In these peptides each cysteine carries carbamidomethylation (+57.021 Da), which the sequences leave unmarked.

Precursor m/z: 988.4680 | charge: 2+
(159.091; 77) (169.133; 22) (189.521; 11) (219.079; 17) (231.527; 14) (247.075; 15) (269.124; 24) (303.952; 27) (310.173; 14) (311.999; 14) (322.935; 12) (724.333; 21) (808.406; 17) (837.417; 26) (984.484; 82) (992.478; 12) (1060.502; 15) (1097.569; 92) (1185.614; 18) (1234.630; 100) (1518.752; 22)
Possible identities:
1) DMNPGNLHLFINAYNSR (prob. 99%)
Modified residues: none | Chemical formula: C86H130N26O26S | Theoretical neutral mass: 1974.9370 Da | Backbone bonds with an ion: 8 of 16 | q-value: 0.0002 | Observed mass: 1974.921 Da
Fragment matches:
(159.091; 77)[unassigned] (169.133; 22)[unassigned] (189.521; 11)[unassigned] (219.079; 17)[a2] (231.527; 14)[unassigned] (247.075; 15)[b2] (269.124; 24)[internal-NPG] (303.952; 27)[unassigned] (310.173; 14)[unassigned] (311.999; 14)[unassigned] (322.935; 12)[unassigned] (724.333; 21)[y6] (808.406; 17)[y14++] (837.417; 26)[y7] (984.484; 82)[y8] (992.478; 12)[unassigned] (1060.502; 15)[unassigned] (1097.569; 92)[y9] (1185.614; 18)[unassigned] (1234.630; 100)[y10] (1518.752; 22)[y13]

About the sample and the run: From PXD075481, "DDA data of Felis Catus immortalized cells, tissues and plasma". Sample organism: Felis catus. Conditions of this sample: material: brain tissue; health: healthy. Proteins were digested with trypsin. The mass spectrometer used was Q Exactive HF, with HCD as the fragmentation method.